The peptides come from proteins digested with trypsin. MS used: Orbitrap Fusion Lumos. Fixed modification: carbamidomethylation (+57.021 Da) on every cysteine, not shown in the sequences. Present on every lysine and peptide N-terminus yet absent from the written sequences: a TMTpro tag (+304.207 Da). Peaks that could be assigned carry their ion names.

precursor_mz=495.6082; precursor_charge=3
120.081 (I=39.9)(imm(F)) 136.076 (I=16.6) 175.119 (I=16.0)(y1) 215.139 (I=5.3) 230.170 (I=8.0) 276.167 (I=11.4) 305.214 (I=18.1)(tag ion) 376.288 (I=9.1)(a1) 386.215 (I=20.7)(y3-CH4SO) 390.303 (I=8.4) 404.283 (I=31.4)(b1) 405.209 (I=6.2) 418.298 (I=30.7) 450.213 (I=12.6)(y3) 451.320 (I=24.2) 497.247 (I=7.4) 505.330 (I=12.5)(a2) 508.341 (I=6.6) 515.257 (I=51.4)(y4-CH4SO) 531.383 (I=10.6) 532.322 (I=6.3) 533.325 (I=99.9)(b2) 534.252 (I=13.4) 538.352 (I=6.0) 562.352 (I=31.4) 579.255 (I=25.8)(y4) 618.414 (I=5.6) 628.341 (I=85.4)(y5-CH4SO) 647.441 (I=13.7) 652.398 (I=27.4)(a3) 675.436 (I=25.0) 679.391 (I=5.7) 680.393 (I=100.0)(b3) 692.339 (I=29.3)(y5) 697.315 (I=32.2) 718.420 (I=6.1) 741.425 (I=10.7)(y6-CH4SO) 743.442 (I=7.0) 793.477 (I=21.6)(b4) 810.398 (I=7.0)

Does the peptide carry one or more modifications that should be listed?
Yes, specifically oxidation on M8.

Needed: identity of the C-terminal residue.
Arginine [R].

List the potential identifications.
1. VEFILEQM[Oxidation]R	99%

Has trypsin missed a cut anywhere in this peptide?
Zero missed sites.

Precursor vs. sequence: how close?
m/z (calc) = 495.6083; error = -0.1 ppm.

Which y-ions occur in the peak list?
y1, y3, y4 and y5.

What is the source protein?
26S proteasome non-ATPase regulatory subunit 12 (Psmd12, Q9D8W5), residues 183 to 191.